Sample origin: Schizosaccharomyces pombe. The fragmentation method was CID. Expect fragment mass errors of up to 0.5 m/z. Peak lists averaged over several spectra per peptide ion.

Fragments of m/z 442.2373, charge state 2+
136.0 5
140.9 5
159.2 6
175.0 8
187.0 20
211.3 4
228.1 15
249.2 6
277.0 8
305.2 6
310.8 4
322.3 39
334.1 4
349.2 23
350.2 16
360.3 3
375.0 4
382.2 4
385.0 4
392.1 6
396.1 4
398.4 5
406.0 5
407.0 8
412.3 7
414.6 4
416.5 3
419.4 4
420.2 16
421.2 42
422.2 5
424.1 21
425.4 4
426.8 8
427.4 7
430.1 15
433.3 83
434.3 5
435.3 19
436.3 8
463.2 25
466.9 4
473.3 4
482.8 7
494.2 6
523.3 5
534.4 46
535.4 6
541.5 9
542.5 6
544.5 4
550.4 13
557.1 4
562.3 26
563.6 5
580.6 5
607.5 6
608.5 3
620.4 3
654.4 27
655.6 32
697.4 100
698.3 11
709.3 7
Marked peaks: y1 = 175.0, y2 = 322.3, y3 = 421.2, y4 = 534.4, y5 = 697.4, y5 2+ = 349.2, b2 = 187.0, b4 = 463.2, b5 = 562.3, b6 = 709.3, y2-NH3 = 305.2, a2 = 159.2, precursor-H2O 2+ = 433.3, Imm-Y = 136.0, y3 iso1 = 422.2, y4 iso1 = 535.4, y5 iso1 = 698.3
Leading candidate: GEYLVFR - high, 98%
Elemental formula: C42H62N10O11
Cleavages seen: 5 of 6
From protein: Brefeldin A resistance protein (bfr1, P41820)
Protein's organism: Schizosaccharomyces pombe